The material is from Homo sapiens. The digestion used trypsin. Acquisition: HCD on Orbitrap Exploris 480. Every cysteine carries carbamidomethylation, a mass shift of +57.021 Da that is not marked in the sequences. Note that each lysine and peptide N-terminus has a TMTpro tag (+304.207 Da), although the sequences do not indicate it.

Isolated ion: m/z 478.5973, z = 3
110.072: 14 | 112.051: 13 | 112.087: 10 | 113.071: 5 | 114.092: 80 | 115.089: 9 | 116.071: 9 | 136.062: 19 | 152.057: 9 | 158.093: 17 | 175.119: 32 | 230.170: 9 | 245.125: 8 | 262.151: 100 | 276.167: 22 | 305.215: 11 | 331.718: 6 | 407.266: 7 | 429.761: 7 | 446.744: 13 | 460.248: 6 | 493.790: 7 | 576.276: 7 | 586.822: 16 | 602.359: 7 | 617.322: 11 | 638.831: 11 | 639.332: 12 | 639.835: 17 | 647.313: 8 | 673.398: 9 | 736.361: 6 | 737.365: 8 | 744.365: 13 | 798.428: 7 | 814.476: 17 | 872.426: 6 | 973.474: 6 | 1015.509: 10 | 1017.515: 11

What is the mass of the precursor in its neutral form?
1432.770 Da, where the mass equals 3 times (m/z − 1.00728).

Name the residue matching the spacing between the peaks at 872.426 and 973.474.
Taking the difference yields 101.048, in agreement with threonine (T), residue mass 101.048.

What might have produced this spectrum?
RTGAPAQADSR (almost certain)

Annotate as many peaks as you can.
- y1 +R, 175.119
- y2 +S, 262.151
- y5 +QAD, 576.276
- y6 +A, 647.313
- y7 +P, 744.365
- y9 +GA, 872.426
- y10 +T, 973.474
- b6++, 429.761
- b7++ +Q, 493.790
- b9++ +AD, 586.822
- y1-NH3, 158.093
- y2-NH3, 245.125
- b3-NH3, 602.359
- b4-NH3, 673.398
- immonium R-NH3, 112.087
- intact tag, 305.215

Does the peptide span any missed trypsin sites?
The sequence shows 1: after R1.

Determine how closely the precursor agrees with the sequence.
The calculated m/z equals 478.5975; accordingly, the error equals -0.5 ppm.

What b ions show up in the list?
b6, b7 and b9.

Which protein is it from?
Transcription factor BTF3 (BTF3, P20290), residues 3 to 13.